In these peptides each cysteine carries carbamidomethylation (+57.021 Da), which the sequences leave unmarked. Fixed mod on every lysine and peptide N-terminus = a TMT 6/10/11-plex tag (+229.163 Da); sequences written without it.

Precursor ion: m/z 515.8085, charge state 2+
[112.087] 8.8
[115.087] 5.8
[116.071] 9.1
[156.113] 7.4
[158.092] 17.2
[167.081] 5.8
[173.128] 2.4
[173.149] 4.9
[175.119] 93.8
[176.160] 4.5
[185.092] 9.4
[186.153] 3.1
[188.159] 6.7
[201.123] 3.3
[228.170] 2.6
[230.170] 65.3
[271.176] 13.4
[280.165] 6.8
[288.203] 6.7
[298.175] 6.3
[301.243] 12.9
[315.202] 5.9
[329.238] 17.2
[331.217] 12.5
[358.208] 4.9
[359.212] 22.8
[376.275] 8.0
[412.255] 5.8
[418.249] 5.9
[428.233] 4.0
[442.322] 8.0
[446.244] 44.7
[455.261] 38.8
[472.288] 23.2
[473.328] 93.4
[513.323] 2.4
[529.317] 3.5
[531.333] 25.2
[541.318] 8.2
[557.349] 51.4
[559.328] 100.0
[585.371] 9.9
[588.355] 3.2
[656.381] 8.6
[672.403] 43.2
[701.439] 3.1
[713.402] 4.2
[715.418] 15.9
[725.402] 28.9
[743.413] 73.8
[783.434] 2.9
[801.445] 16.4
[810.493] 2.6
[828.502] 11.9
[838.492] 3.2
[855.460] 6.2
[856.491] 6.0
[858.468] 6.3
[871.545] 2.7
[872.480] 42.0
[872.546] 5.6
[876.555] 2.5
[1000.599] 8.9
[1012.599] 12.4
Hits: {"ESLPSIR": "99%"}
PTMs: only the fixed ones; Molecular formula: C42[13C]4H80N11[15N]O14; Monoisotopic mass: 1029.6021 Da; Precursor neutral mass: 1029.602 Da; Order taken from the database: none
Assigned peaks:
y1	175.119
y2	288.203
y4	472.288
y5	585.371
y6	672.403
b1	359.212
b2	446.244
b3	559.328
b4	656.381
b5	743.413
b6	856.491
y1-NH3	158.092
y2-NH3	271.176
y3-NH3	358.208
y4-NH3	455.261
b2-H2O	428.233
b3-H2O	541.318
b5-H2O	725.402
b6-H2O	838.492
a1	331.217
a2	418.249
a3	531.333
a5	715.418
a6	828.502
internal-PS-H2O	167.081
internal-SL-CO	173.128
internal-PS	185.092
internal-SL	201.123
internal-SLP-H2O	280.165
internal-SLP	298.175
imm(R-NH3)	112.087
tag ion	230.170

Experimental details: Taxonomy: Staphylococcus aureus. The digest was prepared with trypsin. Instrument: Q Exactive.